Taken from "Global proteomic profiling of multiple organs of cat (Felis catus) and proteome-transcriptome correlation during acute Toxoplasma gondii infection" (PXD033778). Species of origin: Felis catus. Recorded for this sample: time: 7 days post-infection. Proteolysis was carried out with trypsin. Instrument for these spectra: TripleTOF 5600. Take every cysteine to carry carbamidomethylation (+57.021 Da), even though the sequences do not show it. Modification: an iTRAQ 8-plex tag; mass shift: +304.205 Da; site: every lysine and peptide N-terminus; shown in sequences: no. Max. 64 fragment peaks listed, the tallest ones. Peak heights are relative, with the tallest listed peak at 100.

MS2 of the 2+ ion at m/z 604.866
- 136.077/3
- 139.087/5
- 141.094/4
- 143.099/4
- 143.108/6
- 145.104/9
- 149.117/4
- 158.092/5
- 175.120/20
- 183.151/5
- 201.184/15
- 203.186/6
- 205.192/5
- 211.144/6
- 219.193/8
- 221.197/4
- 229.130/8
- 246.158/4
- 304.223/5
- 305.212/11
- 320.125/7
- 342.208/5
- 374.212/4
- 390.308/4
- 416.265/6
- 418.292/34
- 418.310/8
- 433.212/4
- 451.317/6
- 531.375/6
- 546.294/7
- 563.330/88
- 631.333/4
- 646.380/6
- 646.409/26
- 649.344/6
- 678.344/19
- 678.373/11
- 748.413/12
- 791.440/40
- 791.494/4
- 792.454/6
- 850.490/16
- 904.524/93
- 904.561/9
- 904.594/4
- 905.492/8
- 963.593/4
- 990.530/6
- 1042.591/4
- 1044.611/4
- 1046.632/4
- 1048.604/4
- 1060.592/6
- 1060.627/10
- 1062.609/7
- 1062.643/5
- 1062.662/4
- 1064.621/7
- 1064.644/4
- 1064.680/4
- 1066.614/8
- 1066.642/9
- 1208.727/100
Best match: LIDFGLAR [0.60]; else ILDFGLAR [0.35]
The sequence fits with Ile and with Leu.
Measured neutral mass: 1207.717 Da
Peak assignments (first sequence):
  1208.727 precursor
  563.330 y5
  791.440 y7
  418.292 b1
  646.409 b3
  175.120 y1
  678.344 y6
  850.490 b5
  305.212 whole tag
  229.130 y2-NH3
  320.125 internal DFG
  546.294 y5-NH3
  531.375 b2
  416.265 y4
  342.208 y3-NH3
  158.092 y1-NH3
  390.308 a1
  963.593 b6
  246.158 y2